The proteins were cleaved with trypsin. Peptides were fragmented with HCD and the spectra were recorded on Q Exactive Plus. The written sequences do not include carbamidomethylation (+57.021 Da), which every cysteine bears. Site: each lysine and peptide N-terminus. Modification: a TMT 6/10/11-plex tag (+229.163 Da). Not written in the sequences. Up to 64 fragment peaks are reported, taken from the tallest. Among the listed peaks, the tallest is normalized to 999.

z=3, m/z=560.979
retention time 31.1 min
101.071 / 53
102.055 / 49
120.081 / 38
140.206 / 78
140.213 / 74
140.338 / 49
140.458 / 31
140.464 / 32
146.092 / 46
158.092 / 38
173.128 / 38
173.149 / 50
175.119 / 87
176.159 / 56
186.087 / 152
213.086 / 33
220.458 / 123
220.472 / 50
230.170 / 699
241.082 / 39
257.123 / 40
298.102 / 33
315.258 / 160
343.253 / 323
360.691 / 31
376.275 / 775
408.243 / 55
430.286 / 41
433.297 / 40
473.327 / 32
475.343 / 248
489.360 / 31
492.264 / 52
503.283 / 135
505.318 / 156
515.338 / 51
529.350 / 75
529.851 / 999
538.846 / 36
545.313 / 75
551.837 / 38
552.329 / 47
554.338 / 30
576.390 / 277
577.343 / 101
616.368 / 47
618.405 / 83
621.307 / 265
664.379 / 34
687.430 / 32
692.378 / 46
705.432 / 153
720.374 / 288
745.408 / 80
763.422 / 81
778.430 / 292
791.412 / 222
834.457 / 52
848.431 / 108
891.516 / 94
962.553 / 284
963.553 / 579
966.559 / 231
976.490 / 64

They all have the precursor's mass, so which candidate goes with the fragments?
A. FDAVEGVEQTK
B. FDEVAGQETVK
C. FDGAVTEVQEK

Answer: B

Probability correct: 0.99
Annotation: imm(Q) at 101.071, imm(E) at 102.055, imm(F) at 120.081, tag ion at 230.170, int AGQ at 257.123, y1 at 376.275, y5-H2O^2+ at 408.243, y2 at 475.343, b2 at 492.264, y3 at 576.390, b3 at 621.307, a4 at 692.378, y4 at 705.432, b4 at 720.374, a5 at 763.422, b5 at 791.412, b6 at 848.431, b7 at 976.490